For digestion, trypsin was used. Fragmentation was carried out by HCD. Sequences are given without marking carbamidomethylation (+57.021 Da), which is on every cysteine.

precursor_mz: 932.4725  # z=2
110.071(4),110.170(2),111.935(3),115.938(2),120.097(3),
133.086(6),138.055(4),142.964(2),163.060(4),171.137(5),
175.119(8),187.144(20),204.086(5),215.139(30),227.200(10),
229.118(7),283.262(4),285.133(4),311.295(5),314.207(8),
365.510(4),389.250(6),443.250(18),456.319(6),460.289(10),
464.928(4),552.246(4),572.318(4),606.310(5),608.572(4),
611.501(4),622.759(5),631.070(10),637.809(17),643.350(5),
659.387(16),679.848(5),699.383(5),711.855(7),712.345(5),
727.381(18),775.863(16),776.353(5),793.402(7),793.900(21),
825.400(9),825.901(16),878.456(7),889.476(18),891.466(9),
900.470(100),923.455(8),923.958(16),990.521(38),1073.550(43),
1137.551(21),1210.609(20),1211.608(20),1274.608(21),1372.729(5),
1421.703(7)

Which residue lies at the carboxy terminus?
Residue: arginine (R).

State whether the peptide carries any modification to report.
Yes: oxidation on M7.

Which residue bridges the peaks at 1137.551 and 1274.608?
Difference 137.057, in line with histidine (H) (residue mass 137.059).

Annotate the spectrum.
110.071 (imm H); 175.119 (y1); 187.144 (a2); 215.139 (b2); 229.118 (int VE); 285.133 (int FH); 314.207 (b3); 389.250 (y3); 443.250 (b4); 460.289 (y4); 637.809 (y11 2+); 659.387 (y6); 699.383 (a6); 727.381 (b6); 775.863 (y13 2+); 793.402 (y14-CH4SO 2+); 825.400 (y14 2+); 825.901 (y14 2+ isotope); 889.476 (y8); 900.470 (precursor-CH4SO 2+); 923.455 (precursor-H2O 2+); 923.958 (precursor-NH3 2+); 990.521 (y9); 1137.551 (y10); 1210.609 (y11-CH4SO); 1211.608 (y11-CH4SO isotope); 1274.608 (y11); 1421.703 (y12)

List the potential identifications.
TIVEFHM[Oxidation]TTEAQATIR (near certain)

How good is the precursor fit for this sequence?
m/z calculated: 932.4671. Resulting error: +5.8 ppm.

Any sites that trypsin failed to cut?
Missed sites: 0.

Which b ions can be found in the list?
b2, b3, b4 and b6.